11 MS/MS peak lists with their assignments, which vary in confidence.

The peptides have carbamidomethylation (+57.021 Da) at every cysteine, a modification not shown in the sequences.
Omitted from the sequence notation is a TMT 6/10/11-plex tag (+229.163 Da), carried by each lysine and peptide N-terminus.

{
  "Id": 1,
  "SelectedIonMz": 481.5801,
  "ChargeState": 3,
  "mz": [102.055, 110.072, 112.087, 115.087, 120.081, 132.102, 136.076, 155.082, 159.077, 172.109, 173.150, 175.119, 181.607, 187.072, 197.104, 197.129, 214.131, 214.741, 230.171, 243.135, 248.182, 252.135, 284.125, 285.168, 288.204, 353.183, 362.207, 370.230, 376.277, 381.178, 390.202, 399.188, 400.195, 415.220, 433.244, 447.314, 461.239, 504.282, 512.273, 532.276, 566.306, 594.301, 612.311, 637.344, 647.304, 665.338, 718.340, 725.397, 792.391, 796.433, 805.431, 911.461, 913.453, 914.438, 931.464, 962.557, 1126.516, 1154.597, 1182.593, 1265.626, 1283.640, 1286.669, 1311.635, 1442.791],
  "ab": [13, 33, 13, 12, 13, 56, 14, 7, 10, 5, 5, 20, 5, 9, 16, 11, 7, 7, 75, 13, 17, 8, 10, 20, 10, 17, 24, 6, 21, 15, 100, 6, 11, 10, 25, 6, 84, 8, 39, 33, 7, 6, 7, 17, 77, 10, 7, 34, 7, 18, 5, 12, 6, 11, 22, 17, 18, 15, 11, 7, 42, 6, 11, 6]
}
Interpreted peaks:
132.10 y1 +L
415.22 y4 +PGE
512.27 y5 +P
725.40 y7 +GR
796.43 y8 +A
911.46 y9 +D
390.20 b1 +C
461.24 b2 +A
532.28 b3 +A
647.30 b4 +D
718.34 b5 +A
931.46 b7 +GR
1182.59 b10 +PPG
1311.64 b11 +E
243.14 y2-H2O
913.45 b7-H2O
914.44 b7-NH3
362.21 a1
433.24 a2
504.28 a3
1154.60 a10
1283.64 a11
155.08 internal PG
159.08 internal AD-CO
187.07 internal AD
214.13 internal GR
252.14 internal PPG
284.13 internal PGE
285.17 internal AGR
381.18 internal PPGE
400.20 internal DAGR
102.06 imm. E
112.09 imm. R-NH3
230.17 tag ion
Proposed peptide: CAADAGRPPGEL (prob. 0.99)
Share of listed intensity explained: 72%

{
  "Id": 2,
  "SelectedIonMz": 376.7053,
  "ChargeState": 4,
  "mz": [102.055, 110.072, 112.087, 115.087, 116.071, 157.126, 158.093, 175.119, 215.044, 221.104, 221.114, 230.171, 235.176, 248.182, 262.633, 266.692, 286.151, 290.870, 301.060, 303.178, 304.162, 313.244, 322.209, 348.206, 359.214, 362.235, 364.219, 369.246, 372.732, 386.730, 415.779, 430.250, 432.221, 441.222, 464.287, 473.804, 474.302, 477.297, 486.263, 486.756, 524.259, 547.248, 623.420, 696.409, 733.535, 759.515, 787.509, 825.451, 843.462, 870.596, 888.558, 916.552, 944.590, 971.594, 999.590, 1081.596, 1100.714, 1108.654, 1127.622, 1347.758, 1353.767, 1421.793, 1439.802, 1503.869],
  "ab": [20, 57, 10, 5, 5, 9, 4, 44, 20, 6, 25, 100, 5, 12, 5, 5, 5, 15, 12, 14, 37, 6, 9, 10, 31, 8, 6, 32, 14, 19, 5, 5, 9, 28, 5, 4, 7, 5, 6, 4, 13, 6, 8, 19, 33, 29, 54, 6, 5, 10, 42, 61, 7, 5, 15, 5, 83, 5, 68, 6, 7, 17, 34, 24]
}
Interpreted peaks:
175.12 y1 +R
304.16 y2 +E
441.22 y3 +H
221.11 y3++
359.21 b1 +E
430.25 b2 +A
787.51 b3 +K
916.55 b4 +E
158.09 y1-NH3
286.15 y2-H2O
524.26 y4-CH4SO
1081.60 y7-CH4SO
999.59 b5-CH4SO
759.52 a3
888.56 a4
102.06 imm. E
110.07 imm. H
112.09 imm. R-NH3
230.17 tag ion
Proposed peptide: EAKEM(+15.99)HER (prob. 0.99)
Share of listed intensity explained: 49%

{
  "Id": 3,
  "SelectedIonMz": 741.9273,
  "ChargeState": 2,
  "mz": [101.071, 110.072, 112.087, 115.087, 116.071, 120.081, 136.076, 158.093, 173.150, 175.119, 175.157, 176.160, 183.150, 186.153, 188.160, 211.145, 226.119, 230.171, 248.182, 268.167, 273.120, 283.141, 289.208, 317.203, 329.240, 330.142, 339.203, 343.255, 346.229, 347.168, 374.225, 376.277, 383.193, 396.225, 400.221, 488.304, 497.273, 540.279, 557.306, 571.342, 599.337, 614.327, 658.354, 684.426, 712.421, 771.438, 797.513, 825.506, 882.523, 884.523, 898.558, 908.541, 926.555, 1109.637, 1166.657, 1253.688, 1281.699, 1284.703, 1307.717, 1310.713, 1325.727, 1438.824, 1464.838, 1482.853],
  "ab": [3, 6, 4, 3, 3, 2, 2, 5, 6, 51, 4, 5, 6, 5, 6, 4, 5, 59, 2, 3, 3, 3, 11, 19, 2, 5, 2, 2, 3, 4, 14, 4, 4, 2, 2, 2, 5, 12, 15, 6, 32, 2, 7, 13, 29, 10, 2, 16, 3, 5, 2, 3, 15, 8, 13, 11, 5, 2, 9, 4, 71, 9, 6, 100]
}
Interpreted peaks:
175.12 y1 +R
347.17 y3 +GD
557.31 y5 +PL
658.35 y6 +T
771.44 y7 +L
884.52 y8 +I
1109.64 y10 +PQ
1166.66 y11 +G
317.20 b1 +S
374.23 b2 +G
599.34 b4 +PQ
712.42 b5 +I
825.51 b6 +L
926.56 b7 +T
158.09 y1-NH3
273.12 y2-NH3
330.14 y3-NH3
540.28 y5-NH3
908.54 b7-H2O
289.21 a1
346.23 a2
571.34 a4
684.43 a5
797.51 a6
898.56 a7
1482.85 precursor
183.15 internal PL-CO
211.15 internal PL
226.12 internal PQ
268.17 internal PLG
283.14 internal GPQ
339.20 internal PQI
383.19 internal PLGD
396.23 internal GPQI
101.07 imm. Q
112.09 imm. R-NH3
230.17 tag ion
Proposed peptide: SGPQILTPLGDR (prob. 0.99)
Share of listed intensity explained: 73%

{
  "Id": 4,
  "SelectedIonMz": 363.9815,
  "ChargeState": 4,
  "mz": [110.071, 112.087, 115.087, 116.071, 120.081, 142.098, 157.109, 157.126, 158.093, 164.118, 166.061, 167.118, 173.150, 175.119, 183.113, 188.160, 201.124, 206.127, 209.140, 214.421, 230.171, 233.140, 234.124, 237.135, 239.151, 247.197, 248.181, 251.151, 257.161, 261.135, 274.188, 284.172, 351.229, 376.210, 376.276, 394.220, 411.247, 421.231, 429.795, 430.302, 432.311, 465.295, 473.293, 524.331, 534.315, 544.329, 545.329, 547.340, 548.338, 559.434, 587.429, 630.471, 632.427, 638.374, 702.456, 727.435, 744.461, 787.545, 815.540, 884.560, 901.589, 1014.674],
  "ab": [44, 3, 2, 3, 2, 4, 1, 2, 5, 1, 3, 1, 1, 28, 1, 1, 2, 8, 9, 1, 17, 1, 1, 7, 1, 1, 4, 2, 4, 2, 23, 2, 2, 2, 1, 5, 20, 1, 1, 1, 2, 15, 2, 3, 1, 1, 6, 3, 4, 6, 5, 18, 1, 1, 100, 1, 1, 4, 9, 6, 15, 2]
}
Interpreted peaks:
175.12 y1 +R
274.19 y2 +V
411.25 y3 +H
206.13 y3++
524.33 y4 +I
638.37 y5 +N
587.43 b1 +K
702.46 b2 +D
815.54 b3 +L
465.30 b4++ +N
157.11 y1-H2O
158.09 y1-NH3
257.16 y2-NH3
394.22 y3-NH3
559.43 a1
787.55 a3
209.14 internal HV-CO
237.14 internal HV
251.15 internal IH
110.07 imm. H
112.09 imm. R-NH3
230.17 tag ion
Proposed peptide: KDLNIHVR (prob. 0.99)
Share of listed intensity explained: 74%

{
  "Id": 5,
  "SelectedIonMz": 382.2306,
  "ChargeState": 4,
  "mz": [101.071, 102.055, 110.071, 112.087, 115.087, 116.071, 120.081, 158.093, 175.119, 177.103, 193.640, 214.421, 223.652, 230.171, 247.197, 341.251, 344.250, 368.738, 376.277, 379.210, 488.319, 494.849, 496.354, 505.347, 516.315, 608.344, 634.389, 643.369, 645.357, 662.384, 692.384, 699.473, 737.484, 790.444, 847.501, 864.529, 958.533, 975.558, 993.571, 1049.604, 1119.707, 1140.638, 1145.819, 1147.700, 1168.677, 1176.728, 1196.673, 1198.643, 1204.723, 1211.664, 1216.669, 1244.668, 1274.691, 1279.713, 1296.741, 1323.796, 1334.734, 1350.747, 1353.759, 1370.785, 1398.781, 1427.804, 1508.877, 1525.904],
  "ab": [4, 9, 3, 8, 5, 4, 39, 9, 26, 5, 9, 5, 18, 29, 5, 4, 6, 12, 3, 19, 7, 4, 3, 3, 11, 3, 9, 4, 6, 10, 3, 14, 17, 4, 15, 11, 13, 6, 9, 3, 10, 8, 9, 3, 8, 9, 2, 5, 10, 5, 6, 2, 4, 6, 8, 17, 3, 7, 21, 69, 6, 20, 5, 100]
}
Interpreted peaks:
175.12 y1 +R
379.21 y3 +GF
368.74 y4++ +K
864.53 y5 +Q
993.57 y6 +E
1140.64 y7 +F
193.64 b1++ +R
662.38 b3 +FE
790.44 b4 +Q
1147.70 b5 +K
1204.72 b6 +G
158.09 y1-NH3
847.50 y5-NH3
975.56 y6-H2O
516.32 b2-NH3
645.36 b3-NH3
505.35 a2
634.39 a3
1119.71 a5
1176.73 a6
1525.90 precursor
101.07 imm. Q
102.06 imm. E
112.09 imm. R-NH3
120.08 imm. F
230.17 tag ion
Proposed peptide: RFEQKGFR (prob. 0.99)
Share of listed intensity explained: 54%

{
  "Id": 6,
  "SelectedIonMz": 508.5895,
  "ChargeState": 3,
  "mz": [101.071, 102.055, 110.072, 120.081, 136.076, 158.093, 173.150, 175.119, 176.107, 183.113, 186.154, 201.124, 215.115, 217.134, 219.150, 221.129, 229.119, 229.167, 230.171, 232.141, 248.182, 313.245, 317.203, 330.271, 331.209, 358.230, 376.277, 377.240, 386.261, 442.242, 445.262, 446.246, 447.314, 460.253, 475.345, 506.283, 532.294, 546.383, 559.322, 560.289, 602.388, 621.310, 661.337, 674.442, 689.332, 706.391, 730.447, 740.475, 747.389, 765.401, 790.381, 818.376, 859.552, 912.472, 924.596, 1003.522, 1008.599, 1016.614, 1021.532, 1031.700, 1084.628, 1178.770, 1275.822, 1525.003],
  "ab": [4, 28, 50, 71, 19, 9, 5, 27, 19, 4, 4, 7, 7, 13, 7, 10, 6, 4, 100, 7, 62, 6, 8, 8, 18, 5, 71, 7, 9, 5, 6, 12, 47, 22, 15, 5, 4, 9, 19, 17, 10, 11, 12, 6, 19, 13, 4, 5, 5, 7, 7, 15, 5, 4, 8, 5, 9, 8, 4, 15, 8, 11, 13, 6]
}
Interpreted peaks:
175.12 y1 +R
232.14 y2 +G
331.21 y3 +V
460.25 y4 +E
559.32 y5 +V
706.39 y6 +F
317.20 b1 +S
446.25 b2 +E
560.29 b3 +N
689.33 b4 +E
818.38 b5 +E
158.09 y1-NH3
215.12 y2-NH3
442.24 y4-H2O
532.29 a3
661.34 a4
790.38 a5
102.06 imm. E
120.08 imm. F
230.17 tag ion
Proposed peptide: SENEEFVEVGR (prob. 0.99)
Share of listed intensity explained: 43%

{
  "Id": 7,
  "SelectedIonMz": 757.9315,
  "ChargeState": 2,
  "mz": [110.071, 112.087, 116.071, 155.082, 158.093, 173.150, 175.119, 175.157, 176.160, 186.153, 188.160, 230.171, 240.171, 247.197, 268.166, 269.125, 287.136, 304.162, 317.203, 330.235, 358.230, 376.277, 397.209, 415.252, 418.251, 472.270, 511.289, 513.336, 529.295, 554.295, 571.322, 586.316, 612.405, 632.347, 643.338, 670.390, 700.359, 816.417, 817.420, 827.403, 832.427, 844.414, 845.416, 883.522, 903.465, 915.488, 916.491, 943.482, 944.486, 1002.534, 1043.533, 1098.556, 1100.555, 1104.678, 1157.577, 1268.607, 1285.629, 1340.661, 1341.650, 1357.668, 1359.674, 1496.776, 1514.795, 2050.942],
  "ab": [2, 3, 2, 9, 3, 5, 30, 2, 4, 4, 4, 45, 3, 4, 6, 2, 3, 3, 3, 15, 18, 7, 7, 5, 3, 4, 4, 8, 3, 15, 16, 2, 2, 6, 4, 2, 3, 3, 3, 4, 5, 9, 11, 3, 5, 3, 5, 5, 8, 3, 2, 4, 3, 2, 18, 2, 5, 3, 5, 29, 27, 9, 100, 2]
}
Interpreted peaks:
376.28 y1 +K
513.34 y2 +H
612.41 y3 +V
883.52 y6 +AEA
317.20 b1 +S
418.25 b2 +T
632.35 b4 +VD
832.43 b6 +AE
903.47 b7 +A
1002.53 b8 +V
110.07 imm. H
230.17 tag ion
Proposed peptide: STVDAEAVHK (prob. 0.90)
Share of listed intensity explained: 17%

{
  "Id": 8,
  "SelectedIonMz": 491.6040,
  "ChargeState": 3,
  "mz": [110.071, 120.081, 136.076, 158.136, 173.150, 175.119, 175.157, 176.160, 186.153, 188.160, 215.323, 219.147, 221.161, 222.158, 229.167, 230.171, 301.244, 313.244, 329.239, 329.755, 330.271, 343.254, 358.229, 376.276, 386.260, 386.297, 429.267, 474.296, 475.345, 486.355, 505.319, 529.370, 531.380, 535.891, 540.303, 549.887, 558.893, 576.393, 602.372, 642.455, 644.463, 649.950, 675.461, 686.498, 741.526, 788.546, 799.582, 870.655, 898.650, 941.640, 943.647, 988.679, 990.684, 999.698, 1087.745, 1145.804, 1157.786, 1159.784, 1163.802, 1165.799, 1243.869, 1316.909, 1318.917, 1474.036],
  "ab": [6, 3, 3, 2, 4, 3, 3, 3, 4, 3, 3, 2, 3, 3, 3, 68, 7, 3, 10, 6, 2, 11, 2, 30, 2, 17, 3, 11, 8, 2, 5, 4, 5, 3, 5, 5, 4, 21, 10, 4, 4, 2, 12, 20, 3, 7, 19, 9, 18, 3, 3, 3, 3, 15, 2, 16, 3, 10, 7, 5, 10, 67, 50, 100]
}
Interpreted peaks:
376.28 y1 +K
540.30 b2 +YF
120.08 imm. F
136.08 imm. Y
230.17 tag ion
Proposed peptide: YFACPQTK (prob. 0.80)

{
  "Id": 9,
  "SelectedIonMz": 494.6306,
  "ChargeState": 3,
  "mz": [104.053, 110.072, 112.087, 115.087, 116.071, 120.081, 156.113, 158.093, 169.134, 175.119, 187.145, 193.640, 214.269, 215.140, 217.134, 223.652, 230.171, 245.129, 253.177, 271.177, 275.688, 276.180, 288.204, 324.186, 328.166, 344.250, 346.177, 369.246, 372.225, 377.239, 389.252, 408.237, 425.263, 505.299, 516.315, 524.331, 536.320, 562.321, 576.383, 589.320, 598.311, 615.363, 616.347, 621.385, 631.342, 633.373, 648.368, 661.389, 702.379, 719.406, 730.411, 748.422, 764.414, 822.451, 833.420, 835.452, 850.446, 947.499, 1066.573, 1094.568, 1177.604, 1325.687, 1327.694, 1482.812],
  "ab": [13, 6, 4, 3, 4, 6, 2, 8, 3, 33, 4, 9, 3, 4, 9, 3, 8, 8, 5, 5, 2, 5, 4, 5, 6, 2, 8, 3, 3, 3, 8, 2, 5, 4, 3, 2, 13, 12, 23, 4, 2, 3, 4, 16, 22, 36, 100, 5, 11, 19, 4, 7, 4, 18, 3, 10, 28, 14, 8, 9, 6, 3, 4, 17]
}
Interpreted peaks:
175.12 y1 +R
288.20 y2 +L
425.26 y3 +H
524.33 y4 +V
621.39 y5 +P
377.24 b1 +F
505.30 b2 +Q
562.32 b3 +G
661.39 b4 +V
748.42 b5 +S
158.09 y1-NH3
271.18 y2-NH3
408.24 y3-NH3
730.41 b5-H2O
110.07 imm. H
112.09 imm. R-NH3
120.08 imm. F
230.17 tag ion
Proposed peptide: FQGVSLPVHLR (prob. 0.99)
Share of listed intensity explained: 22%

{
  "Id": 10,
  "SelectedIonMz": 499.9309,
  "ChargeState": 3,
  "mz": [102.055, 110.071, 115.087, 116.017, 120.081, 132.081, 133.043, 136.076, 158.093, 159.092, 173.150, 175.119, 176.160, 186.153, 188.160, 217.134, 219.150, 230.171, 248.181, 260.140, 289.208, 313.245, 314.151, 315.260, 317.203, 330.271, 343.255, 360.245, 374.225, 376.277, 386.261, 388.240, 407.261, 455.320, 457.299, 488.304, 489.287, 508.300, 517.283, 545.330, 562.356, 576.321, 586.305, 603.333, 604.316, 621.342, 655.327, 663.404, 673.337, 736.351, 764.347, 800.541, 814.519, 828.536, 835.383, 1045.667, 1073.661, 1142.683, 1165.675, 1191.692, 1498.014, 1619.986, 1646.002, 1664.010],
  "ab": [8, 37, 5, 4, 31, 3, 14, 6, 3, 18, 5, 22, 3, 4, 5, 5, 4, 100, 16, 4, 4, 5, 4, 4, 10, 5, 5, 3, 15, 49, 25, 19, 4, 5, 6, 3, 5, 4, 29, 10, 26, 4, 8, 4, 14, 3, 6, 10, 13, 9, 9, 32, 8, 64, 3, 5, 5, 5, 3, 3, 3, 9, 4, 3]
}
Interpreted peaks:
376.28 y1 +K
562.36 y2 +W
663.40 y3 +T
317.20 b1 +S
388.24 b2 +A
517.28 b3 +E
604.32 b4 +S
764.35 b5 +C
835.38 b6 +A
545.33 y2-NH3
586.31 b4-H2O
289.21 a1
360.25 a2
489.29 a3
576.32 a4
736.35 a5
102.06 imm. E
133.04 imm. C(cam)
159.09 imm. W
230.17 tag ion
Proposed peptide: SAESCATWK (prob. 0.99)
Share of listed intensity explained: 46%

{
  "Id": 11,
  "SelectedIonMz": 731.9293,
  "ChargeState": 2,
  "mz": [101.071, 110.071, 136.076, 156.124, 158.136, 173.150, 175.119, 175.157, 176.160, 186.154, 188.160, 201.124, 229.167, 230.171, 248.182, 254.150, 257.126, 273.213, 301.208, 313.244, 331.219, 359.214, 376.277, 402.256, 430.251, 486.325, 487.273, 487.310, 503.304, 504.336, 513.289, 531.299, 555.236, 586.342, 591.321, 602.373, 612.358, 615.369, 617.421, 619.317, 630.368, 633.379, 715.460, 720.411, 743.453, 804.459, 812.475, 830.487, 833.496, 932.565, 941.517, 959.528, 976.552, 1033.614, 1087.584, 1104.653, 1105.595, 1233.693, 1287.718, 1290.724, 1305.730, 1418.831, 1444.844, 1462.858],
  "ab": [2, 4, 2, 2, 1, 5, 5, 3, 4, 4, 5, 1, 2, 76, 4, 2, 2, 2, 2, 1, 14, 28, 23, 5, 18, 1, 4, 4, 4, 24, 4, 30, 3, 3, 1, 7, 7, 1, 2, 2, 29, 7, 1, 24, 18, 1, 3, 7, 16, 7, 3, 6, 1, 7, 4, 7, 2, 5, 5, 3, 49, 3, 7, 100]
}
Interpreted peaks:
376.28 y1 +K
504.34 y2 +Q
633.38 y3 +E
720.41 y4 +S
833.50 y5 +I
932.57 y6 +V
1033.61 y7 +T
1104.65 y8 +A
359.21 b1 +E
430.25 b2 +A
531.30 b3 +T
630.37 b4 +V
743.45 b5 +I
830.49 b6 +S
959.53 b7 +E
1087.58 b8 +Q
486.33 y2-H2O
487.31 y2-NH3
615.37 y3-H2O
513.29 b3-H2O
612.36 b4-H2O
812.48 b6-H2O
941.52 b7-H2O
331.22 a1
402.26 a2
503.30 a3
602.37 a4
715.46 a5
1462.86 precursor
201.12 internal TV
101.07 imm. Q
230.17 tag ion
Proposed peptide: EATVISEQK (prob. 0.99)
Share of listed intensity explained: 78%

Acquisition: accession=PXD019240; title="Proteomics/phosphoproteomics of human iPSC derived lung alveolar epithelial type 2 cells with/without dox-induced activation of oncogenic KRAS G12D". Taxon: Homo sapiens. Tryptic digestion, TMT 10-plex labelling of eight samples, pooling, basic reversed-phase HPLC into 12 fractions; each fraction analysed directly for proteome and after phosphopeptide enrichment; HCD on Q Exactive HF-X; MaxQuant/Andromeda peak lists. Proteins were digested with trypsin. Acquisition was done on Q Exactive HF-X. Where isotope peaks gave a fragment's charge, it was converted to its singly charged m/z.